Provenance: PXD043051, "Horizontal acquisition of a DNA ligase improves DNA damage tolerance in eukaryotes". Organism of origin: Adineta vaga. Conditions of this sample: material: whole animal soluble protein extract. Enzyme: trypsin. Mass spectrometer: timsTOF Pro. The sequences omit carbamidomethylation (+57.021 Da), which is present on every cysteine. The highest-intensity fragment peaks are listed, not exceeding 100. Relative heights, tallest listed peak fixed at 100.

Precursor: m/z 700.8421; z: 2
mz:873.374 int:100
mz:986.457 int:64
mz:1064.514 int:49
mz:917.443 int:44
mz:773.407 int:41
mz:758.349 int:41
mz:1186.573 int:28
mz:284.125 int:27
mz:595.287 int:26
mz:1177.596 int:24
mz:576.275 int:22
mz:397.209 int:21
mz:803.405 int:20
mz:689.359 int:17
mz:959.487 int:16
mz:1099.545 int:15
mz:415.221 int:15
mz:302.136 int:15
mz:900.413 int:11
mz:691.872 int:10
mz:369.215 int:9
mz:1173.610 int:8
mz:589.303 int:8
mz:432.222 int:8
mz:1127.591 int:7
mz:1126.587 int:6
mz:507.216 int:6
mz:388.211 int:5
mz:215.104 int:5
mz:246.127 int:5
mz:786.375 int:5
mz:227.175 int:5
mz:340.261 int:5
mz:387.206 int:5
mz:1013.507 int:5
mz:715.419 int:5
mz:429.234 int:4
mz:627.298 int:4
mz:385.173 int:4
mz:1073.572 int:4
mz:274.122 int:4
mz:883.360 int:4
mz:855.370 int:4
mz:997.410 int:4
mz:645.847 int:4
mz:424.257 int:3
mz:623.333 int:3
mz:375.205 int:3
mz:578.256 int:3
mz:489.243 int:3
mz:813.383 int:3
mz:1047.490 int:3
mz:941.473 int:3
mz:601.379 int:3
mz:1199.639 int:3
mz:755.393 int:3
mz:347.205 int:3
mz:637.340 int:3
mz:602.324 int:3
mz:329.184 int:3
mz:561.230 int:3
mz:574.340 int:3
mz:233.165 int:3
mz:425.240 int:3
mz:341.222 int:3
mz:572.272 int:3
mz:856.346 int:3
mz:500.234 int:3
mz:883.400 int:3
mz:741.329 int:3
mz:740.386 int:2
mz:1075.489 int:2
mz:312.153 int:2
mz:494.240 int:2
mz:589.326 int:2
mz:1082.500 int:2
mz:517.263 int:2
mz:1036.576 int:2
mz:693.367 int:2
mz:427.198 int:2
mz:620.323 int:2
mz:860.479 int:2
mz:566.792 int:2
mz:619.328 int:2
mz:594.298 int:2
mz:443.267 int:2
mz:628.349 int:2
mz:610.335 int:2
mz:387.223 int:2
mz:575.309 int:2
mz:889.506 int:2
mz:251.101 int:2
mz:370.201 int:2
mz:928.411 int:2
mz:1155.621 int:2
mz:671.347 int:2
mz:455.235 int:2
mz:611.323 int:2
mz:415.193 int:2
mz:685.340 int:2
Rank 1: DVSLIDYYQER
Est. probability: 99%
Mods: none
Elemental formula: C62H93N15O22
Calculated monoisotopic mass: 1399.6620 Da
Matched intensity: 45%
Bond coverage: 7 of 10
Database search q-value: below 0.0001
Precursor neutral mass: 1399.670 Da
Labelled peaks: 215.10 = b2 | 227.18 = LI internal | 284.13 = b3-H2O | 302.14 = b3 | 387.22 = a4 | 397.21 = b4-H2O | 415.19 = y3-NH3 | 415.22 = b4 | 429.23 = SLID internal | 432.22 = y3 | 578.26 = y4-NH3 | 595.29 = y4 | 741.33 = y5-NH3 | 758.35 = y5 | 855.37 = y6-H2O | 856.35 = y6-NH3 | 873.37 = y6 | 986.46 = y7 | 1099.55 = y8 | 1186.57 = y9